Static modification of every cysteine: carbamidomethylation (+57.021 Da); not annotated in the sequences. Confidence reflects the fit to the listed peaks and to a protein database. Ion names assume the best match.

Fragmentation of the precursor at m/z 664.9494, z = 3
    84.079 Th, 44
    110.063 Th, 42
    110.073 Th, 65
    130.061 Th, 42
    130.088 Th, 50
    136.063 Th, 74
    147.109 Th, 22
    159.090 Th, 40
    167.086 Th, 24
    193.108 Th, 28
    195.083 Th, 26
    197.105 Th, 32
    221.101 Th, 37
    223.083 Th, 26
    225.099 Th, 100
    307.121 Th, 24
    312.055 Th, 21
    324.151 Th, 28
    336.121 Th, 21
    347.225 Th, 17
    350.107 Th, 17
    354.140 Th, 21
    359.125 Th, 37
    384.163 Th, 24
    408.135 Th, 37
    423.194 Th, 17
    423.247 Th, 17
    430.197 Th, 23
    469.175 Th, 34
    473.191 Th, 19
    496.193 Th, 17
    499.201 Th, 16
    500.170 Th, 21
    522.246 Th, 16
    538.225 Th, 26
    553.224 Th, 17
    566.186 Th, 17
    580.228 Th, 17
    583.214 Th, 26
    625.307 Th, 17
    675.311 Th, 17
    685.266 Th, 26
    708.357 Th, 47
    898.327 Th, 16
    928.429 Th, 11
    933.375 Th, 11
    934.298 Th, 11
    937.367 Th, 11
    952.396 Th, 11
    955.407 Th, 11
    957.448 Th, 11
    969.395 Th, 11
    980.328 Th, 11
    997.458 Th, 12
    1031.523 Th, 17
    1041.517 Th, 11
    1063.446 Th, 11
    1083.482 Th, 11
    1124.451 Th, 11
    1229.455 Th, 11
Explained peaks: 347.23 = y3+ +TVK, 625.31 = y5+ +YD, 225.10 = b2+ +SH, 354.14 = b3+ +E, 469.18 = b4+ +D, 583.21 = b5+ +N, 898.33 = b7+ +WE, 130.09 = y1-NH3+, 708.36 = y6-CH4SO+, 566.19 = b5-NH3+, 197.11 = a2+, 110.07 = imm. H, 159.09 = imm. W
Peptide: SHEDNWEWHM(ox)YDTVK (prob. 0.99)
PTMs: oxidation on M10
Mass error: +7.8 ppm
Explained intensity: 33%
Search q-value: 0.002
Cleavage: one end was not made by the enzyme

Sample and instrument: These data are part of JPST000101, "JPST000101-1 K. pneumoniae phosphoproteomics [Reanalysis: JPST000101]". The biological material was derived from Klebsiella pneumoniae. Bacterial proteins digested, phosphopeptides enriched, analysed by LC-MS/MS on a TripleTOF 5600. Conditions of this sample: extract: phosphopeptide enrichment. Protein digestion was performed with trypsin. These spectra were measured on TripleTOF 5600.